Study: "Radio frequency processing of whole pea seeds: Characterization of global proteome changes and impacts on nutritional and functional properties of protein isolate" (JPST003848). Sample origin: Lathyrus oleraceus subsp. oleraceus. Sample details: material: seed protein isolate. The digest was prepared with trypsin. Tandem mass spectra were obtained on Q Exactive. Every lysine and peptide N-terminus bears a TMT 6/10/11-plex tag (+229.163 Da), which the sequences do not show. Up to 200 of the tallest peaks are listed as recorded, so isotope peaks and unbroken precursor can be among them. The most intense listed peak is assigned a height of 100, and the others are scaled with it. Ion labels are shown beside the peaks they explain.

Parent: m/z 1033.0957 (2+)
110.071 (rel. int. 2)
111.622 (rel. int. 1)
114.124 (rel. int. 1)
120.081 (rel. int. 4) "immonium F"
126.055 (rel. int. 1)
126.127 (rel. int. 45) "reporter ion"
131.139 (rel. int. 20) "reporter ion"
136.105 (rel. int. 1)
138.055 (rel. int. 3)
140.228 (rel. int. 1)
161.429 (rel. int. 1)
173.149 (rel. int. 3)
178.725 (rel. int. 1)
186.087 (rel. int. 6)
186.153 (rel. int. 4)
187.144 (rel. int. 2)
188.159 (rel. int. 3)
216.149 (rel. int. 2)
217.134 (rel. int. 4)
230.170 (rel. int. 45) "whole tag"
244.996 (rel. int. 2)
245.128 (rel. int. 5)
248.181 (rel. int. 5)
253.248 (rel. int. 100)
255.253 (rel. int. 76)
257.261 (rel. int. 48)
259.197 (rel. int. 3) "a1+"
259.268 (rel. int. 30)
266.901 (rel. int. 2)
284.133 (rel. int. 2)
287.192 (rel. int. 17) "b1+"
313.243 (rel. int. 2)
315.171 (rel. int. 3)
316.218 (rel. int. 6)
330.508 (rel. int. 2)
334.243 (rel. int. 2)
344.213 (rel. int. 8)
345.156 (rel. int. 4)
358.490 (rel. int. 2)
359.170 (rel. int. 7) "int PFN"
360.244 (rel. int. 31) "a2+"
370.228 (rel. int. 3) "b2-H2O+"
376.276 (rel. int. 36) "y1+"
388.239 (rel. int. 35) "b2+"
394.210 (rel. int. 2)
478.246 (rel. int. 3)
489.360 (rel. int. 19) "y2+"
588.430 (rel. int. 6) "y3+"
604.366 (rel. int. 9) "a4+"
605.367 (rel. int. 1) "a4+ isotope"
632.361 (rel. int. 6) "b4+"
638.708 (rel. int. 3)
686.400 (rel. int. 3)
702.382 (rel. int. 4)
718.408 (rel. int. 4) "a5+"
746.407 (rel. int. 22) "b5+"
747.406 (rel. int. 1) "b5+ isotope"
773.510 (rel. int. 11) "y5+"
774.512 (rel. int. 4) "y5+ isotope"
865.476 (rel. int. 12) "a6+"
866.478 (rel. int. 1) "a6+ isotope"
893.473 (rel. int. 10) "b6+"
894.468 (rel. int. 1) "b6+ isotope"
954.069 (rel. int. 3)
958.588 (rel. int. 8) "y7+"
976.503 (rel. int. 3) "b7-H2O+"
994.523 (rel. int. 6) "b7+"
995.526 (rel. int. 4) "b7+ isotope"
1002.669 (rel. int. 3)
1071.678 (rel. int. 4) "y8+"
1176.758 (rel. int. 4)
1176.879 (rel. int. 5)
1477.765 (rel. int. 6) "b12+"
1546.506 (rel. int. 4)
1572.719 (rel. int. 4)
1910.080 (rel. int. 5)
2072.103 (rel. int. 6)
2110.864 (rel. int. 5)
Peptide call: GTPFNFTLGQGQVIK [99%]
PTMs: only the fixed ones; Chemical formula: C90[13C]8H155N21[15N]2O25; Matched intensity: 50%; Backbone bonds with an ion: 11 of 14; Observed mass: 2064.177 Da; Order not shown by the fragments: P3-F4, G9-Q10, G11-Q12